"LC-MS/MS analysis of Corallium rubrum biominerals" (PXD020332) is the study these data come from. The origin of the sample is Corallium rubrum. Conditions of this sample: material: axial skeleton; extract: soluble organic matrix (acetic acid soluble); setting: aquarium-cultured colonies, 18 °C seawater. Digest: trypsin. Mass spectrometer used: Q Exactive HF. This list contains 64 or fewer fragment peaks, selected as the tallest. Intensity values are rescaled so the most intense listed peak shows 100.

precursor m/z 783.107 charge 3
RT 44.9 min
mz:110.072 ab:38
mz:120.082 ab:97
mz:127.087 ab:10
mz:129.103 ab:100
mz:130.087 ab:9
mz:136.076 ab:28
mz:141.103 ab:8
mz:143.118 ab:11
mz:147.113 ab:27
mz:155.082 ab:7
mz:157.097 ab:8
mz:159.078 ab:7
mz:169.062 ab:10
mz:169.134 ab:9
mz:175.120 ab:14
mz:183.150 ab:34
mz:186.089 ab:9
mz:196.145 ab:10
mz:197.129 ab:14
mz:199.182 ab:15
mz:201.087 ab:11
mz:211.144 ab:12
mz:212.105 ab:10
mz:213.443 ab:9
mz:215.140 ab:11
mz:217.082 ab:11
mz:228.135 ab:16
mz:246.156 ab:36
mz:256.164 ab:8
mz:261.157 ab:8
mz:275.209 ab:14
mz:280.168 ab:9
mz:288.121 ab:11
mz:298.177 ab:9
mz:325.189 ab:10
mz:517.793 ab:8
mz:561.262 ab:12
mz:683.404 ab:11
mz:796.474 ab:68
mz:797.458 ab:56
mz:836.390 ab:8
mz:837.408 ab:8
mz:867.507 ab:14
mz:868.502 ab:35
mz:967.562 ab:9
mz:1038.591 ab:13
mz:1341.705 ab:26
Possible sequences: {"KVGQGVINPLSSEAVALFFN(+0.98)KK": "85%"}
Modified residues: deamidation on N20
Explained intensity: 55%
Backbone bonds with an ion: 8 of 21
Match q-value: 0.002
Protein match: Scleritin (I1VRM5)
Location: 36-57
Order not shown by the fragments: K1-N8, P9-L10, S11-E13, L17-N20
Fragment matches: 129.103 y1-H2O | 120.082 immonium F | 796.474 b8 | 797.458 y6 | 868.502 y7 | 147.113 y1 | 1341.705 y12 | 275.209 y2 | 1038.591 y9 | 211.144 b2-NH3 | 288.121 int SEA | 325.189 int INP | 130.087 y1-NH3 | 280.168 int PLS-H2O | 298.177 int PLS | 967.562 y8